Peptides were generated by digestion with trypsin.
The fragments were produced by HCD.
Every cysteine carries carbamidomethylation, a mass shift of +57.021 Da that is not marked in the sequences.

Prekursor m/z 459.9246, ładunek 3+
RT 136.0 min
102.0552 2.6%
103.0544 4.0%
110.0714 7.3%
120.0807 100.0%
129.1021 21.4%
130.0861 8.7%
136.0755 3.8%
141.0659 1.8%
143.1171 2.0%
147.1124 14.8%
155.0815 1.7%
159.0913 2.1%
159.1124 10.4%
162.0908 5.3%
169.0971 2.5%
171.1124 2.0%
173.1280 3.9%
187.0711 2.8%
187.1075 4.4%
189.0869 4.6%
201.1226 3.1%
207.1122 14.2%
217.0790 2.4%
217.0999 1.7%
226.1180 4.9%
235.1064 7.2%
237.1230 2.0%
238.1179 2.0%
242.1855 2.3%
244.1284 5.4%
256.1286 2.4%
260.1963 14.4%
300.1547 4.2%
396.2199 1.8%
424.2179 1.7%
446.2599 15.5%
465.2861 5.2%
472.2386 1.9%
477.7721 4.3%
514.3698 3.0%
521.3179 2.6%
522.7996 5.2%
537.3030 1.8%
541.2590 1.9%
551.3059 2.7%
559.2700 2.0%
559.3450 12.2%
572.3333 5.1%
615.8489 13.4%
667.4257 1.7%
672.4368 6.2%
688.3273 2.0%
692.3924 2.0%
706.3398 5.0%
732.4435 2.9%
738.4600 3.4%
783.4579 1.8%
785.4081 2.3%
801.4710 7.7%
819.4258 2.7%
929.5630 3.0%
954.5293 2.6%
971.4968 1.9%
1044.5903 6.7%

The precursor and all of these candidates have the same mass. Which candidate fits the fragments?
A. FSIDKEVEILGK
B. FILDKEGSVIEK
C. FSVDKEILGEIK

Option C.

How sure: 99%
Assignments: imm. E at 102.0552 | imm. F at 120.0807 | y1-H2O at 129.1021 | y1-NH3 at 130.0861 | int(LG-CO) at 143.1171 | y1 at 147.1124 | int(SV-CO) at 159.1124 | int(SV-H2O) at 169.0971 | int(LG) at 171.1124 | int(GE) at 187.0711 | int(SV) at 187.1075 | a2 at 207.1122 | b2-H2O at 217.0999 | b2 at 235.1064 | y2-H2O at 242.1855 | int(DK) at 244.1284 | y2 at 260.1963 | int(LGE) at 300.1547 | y4 at 446.2599 | y8++ at 465.2861 | int(VDKE) at 472.2386 | y9++ at 522.7996 | y5 at 559.3450 | y10++ at 572.3333 | y11++ at 615.8489 | b6-H2O at 688.3273 | b6 at 706.3398 | y7-H2O at 783.4579 | y7 at 801.4710 | b7 at 819.4258 | y8 at 929.5630 | y9 at 1044.5903